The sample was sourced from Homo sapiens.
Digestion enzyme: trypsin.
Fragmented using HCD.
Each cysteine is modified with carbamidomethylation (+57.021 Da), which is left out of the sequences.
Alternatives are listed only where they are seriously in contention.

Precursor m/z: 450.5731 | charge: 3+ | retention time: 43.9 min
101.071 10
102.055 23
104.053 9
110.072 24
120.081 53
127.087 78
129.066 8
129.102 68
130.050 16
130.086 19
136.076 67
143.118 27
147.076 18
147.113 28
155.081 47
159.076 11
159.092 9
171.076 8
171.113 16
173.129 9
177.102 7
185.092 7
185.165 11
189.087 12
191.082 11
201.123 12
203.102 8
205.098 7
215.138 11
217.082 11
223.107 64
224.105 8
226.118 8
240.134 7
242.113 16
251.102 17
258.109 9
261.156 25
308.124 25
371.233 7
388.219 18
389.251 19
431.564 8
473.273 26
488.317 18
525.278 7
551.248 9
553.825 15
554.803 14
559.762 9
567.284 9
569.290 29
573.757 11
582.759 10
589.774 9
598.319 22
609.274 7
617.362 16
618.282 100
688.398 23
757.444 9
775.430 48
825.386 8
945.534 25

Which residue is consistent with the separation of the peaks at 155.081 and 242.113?
Peak-to-peak difference 87.032; matches serine (S), residue mass 87.032.

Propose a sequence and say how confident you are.
GPSYGLSAEVKNK (0.99)

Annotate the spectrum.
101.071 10 ?
102.055 23 imm E
104.053 9 ?
110.072 24 ?
120.081 53 ?
127.087 78 a2
129.066 8 ?
129.102 68 y1-H2O
130.050 16 ?
130.086 19 y1-NH3
136.076 67 imm Y
143.118 27 ?
147.076 18 ?
147.113 28 y1
155.081 47 b2
159.076 11 ?
159.092 9 ?
171.076 8 ?
171.113 16 ?
173.129 9 ?
177.102 7 ?
185.092 7 ?
185.165 11 ?
189.087 12 ?
191.082 11 ?
201.123 12 ?
203.102 8 ?
205.098 7 ?
215.138 11 ?
217.082 11 ?
223.107 64 ?
224.105 8 b3-H2O
226.118 8 ?
240.134 7 ?
242.113 16 b3
251.102 17 ?
258.109 9 ?
261.156 25 y2
308.124 25 internal SYG
371.233 7 ?
388.219 18 y7^2+
389.251 19 y3
431.564 8 y12^3+
473.273 26 y9^2+
488.317 18 y4
525.278 7 ?
551.248 9 ?
553.825 15 ?
554.803 14 y10^2+
559.762 9 ?
567.284 9 ?
569.290 29 ?
573.757 11 ?
582.759 10 ?
589.774 9 ?
598.319 22 y11^2+
609.274 7 ?
617.362 16 y5
618.282 100 ?
688.398 23 y6
757.444 9 ?
775.430 48 y7
825.386 8 ?
945.534 25 y9